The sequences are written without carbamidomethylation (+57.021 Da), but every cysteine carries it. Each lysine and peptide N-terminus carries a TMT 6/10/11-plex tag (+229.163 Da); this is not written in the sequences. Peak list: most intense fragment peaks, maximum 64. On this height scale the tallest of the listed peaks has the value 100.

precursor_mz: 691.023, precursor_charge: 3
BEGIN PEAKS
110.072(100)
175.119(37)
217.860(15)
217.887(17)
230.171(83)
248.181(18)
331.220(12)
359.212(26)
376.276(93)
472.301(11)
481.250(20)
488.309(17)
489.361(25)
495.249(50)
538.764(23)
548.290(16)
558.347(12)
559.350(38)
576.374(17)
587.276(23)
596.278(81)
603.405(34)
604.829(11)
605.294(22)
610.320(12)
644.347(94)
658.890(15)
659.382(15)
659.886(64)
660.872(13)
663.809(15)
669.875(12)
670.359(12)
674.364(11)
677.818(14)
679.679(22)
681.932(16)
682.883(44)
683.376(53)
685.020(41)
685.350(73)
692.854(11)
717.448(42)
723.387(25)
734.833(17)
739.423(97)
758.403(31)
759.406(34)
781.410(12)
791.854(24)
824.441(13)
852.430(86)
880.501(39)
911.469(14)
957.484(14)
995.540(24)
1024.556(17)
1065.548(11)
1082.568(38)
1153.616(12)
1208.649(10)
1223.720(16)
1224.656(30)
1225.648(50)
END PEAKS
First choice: YTTQEHSDYNNIK [99%]
Modifications: only the fixed ones
Intensity explained: 49%
Bond coverage: 9 of 12
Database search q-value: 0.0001
Species: Rattus norvegicus
Observed mass: 2070.047 Da
Fragment ions:
y1 +K 376.28
y2 +I 489.36
y3 +N 603.41
y4 +N 717.45
y5 +Y 880.50
y6 +D 995.54
y7 +S 1082.57
y8 2+ +H 610.32
b4 723.39
b5 +E 852.43
b6 2+ +H 495.25
b7 2+ +S 538.76
b8 2+ +D 596.28
b9 2+ +Y 677.82
b10 2+ +N 734.83
b11 2+ +N 791.85
y7-NH3 1065.55
b8-H2O 2+ 587.28
a5 824.44
precursor-H2O 3+ 685.02
precursor-NH3 3+ 685.35
immonium H 110.07
cleaved tag 230.17

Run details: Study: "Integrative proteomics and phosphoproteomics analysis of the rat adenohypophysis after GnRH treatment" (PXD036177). The biological source of the sample is Rattus norvegicus. Proteins were cut into peptides with trypsin. Instrument: Q Exactive HF, HCD.